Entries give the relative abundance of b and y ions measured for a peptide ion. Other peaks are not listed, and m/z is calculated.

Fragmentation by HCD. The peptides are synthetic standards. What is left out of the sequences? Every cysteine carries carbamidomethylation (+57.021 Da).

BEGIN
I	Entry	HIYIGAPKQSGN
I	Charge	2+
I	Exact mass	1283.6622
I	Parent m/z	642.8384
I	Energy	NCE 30
|m/e|Relative|Ion|
|---|---|---|
|133.061|310|y1|
|251.150|999|b2|
|405.173|60|y4|
|414.214|290|b3|
|504.785|70|b9++|
|527.298|90|b4|
|548.301|90|b10++|
|630.321|509|y6|
|655.356|250|b6|
|701.358|70|y7|
|758.379|380|y8|
|871.463|170|y9|
|880.504|80|b8|
|1034.526|759|y10|
|1147.611|90|y11|
END

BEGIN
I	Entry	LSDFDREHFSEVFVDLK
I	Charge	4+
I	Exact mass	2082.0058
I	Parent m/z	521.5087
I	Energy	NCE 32
|m/e|Relative|Ion|
|---|---|---|
|147.113|480|y1|
|201.123|170|b2|
|260.197|999|y2|
|311.184|40|y5++|
|316.150|80|b3|
|375.224|310|y3|
|463.219|50|b4|
|474.292|360|y4|
|500.728|150|b8++|
|542.290|40|y9++|
|574.262|230|b9++|
|589.962|70|y14+++|
|617.778|280|b10++|
|621.361|500|y5|
|628.304|90|y15+++|
|657.315|320|y16+++|
|682.299|739|b11++|
|720.429|180|y6|
|731.833|230|b12++|
|753.391|30|y12++|
|849.472|120|y7|
|863.389|30|b7|
|884.439|50|y14++|
|936.504|210|y8|
|1000.448|90|b8|
|1083.572|50|y9|
|1147.517|30|b9|
END

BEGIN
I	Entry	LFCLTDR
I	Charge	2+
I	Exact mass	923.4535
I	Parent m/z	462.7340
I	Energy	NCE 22
|m/e|Relative|Ion|
|---|---|---|
|175.119|20|y1|
|261.160|300|b2|
|290.146|20|y2|
|332.658|160|y5++|
|391.194|110|y3|
|406.192|160|y6++|
|421.190|120|b3|
|504.278|230|y4|
|534.274|10|b4|
|664.308|999|y5|
|811.377|150|y6|
END